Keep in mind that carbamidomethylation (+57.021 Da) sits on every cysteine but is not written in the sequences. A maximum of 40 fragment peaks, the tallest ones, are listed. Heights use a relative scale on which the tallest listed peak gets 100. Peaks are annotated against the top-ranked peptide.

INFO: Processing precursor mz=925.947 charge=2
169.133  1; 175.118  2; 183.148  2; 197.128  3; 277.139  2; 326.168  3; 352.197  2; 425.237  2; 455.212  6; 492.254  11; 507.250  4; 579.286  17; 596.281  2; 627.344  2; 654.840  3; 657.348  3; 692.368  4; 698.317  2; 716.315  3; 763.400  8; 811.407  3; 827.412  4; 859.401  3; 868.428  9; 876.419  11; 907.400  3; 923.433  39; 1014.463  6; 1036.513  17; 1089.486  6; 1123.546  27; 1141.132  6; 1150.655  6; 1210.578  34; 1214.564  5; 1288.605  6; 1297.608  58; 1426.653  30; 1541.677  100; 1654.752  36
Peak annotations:
* 1541.68 = y14
* 1297.61 = y12
* 923.43 = y8
* 1654.75 = y15
* 1210.58 = y11
* 1426.65 = y13
* 1123.55 = y10
* 579.29 = y5
* 1036.51 = y9
* 876.42 = y16²⁺
* 492.25 = y4
* 763.40 = y7
* 455.21 = PIDE internal
* 692.37 = y6
* 326.17 = PID internal
* 197.13 = b2
* 425.24 = b4
* 175.12 = y1
* 169.13 = a2
Shortlist:
* VPIDESSSLCAISPYGR (99%)
Calculated monoisotopic mass: 1849.8880 Da
Share of listed intensity explained: 83%
Precursor neutral mass: 1849.879 Da
Residues whose order the peaks leave open: P14-G16

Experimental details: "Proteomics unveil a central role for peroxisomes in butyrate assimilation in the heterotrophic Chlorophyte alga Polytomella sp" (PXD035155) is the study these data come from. Material from Polytomella sp. SAG 198.80 was analysed. For digestion, trypsin was used. The instrument in this experiment was Q Exactive HF.